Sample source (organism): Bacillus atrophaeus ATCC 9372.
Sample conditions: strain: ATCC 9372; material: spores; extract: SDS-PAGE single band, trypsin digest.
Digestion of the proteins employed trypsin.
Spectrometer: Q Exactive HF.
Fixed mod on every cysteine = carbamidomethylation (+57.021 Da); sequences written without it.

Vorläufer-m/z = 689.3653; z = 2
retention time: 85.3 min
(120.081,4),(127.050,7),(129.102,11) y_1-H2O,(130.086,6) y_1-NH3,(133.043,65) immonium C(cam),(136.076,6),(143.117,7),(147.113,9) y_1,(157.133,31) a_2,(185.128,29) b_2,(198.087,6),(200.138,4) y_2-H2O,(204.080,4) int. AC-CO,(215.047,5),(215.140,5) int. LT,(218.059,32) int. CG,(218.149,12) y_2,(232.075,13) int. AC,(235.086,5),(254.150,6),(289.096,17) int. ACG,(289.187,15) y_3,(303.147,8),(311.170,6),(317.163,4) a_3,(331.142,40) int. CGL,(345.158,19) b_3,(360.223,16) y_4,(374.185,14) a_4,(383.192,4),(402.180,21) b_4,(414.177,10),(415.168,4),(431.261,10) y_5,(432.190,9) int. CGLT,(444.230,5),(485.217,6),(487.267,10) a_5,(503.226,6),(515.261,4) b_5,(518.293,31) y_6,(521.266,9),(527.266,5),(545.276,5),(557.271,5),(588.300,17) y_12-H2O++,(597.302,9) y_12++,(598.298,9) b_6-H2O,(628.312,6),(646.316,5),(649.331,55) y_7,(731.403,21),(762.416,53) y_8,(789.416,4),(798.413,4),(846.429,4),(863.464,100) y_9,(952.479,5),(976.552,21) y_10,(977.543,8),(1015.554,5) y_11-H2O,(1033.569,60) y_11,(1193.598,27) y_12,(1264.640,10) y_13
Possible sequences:
* IACGLTLMSAAAAK [99%]
PTMs: only the fixed ones | Theoretical neutral mass: 1376.7156 Da | Precursor error: +0.3 ppm | Backbone bonds with an ion: 13 of 13 | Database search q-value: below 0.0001 | Organism: Bacillus atrophaeus